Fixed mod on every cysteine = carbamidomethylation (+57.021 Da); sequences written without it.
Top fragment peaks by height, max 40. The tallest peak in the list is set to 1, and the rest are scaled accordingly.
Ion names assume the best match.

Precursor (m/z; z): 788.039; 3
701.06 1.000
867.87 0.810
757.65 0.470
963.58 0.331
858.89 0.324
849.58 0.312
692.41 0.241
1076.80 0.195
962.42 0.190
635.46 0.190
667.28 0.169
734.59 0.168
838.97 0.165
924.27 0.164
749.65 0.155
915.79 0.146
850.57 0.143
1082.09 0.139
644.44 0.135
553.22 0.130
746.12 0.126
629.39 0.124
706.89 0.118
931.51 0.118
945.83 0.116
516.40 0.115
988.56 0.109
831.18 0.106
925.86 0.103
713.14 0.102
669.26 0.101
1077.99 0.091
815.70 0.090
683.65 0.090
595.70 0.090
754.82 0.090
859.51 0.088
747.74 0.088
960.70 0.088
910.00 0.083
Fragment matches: {"516.40": "b4", "553.22": "y4", "595.70": "y10(2+)", "629.39": "b5", "667.28": "y5", "701.06": "y12(2+)", "757.65": "y13(2+)", "838.97": "y14(2+)", "849.58": "b7", "850.57": "b7 13C", "867.87": "y15(2+)", "924.27": "y16(2+)", "931.51": "y7", "962.42": "b8", "988.56": "y8"}
Peptide: SLEWIGYINPNSGYTNYNEK (very strong)
PTMs: none
Bonds covered: 10 of 19
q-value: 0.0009
Protein match: Ig-like domain-containing protein (A0ABK0LGP7)
Protein positions: 44-63
Species: Rattus norvegicus
Precursor neutral mass: 2361.095 Da
Order not shown by the fragments: S1-W4, N9-P10, N11-S12, Y14-T15, Y17-K20

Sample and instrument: Affinity purification with several anti-TRPM7 antibodies and label-free quantitative MS identified proteins that co-purify with native TRPM7 channels from rodent brain and HEK293 cells. Target-unrelated control antibodies and TRPM7 knockout cells served as negative controls. The protease here was trypsin. MS used: LTQ Orbitrap Elite. MS2 resolution: low (0.5 m/z tolerance).